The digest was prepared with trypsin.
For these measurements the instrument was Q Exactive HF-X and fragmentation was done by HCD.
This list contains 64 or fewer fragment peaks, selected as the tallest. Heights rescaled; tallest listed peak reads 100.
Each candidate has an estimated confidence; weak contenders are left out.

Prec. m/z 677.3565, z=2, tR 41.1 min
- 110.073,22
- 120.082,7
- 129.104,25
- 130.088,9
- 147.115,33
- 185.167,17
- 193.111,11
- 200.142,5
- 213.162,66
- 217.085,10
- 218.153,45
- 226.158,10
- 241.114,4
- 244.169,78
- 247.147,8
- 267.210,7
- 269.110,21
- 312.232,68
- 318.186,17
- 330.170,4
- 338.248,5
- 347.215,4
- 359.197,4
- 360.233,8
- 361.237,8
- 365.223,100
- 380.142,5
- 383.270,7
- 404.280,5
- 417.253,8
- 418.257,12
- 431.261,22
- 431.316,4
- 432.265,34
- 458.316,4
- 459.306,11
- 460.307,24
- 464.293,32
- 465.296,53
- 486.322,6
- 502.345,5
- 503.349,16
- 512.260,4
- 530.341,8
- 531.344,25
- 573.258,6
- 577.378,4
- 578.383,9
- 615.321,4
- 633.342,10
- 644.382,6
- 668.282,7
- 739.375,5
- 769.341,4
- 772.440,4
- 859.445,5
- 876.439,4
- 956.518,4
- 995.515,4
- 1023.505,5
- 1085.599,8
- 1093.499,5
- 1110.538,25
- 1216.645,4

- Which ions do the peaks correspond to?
  110.073 [H immonium], 129.104 [y1-H2O], 130.088 [y1-NH3], 147.115 [y1], 226.158 [y2-H2O], 241.114 [a2], 244.169 [y2], 269.110 [b2], 359.197 [y3], 380.142 [b3-H2O], 769.341 [b7], 995.515 [b9], 1085.599 [y10], 1110.538 [b10], 1216.645 [y11]

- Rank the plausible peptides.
  HMENGVTLLDPK (99%)

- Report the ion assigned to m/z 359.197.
  The ion at m/z 359.197 is y3, corresponding to the last 3 residues (DPK), charge 1+.

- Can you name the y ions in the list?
  y1, y2, y3, y10 and y11.

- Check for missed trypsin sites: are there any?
  No missed cleavages.